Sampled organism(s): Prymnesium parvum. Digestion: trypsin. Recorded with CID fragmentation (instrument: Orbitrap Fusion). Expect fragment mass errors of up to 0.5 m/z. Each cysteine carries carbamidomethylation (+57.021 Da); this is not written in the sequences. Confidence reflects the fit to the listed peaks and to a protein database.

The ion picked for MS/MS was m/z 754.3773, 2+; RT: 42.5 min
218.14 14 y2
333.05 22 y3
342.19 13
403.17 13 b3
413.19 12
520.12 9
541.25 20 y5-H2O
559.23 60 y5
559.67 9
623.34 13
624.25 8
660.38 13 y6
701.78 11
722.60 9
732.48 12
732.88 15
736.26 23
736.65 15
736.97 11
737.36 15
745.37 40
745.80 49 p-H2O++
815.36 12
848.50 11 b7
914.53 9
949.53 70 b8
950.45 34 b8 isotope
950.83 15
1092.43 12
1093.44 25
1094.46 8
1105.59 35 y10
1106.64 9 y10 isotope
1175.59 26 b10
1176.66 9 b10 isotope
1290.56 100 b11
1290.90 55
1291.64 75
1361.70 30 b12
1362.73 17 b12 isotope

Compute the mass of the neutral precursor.
The calculation (m/z − 1.00728) × 2 returns 1506.740 Da.

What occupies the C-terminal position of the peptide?
K = lysine.

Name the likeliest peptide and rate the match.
{"FVRPGQYTPEDAK": "secure, 99%"}

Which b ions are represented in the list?
b3, b7, b8, b10, b11 and b12.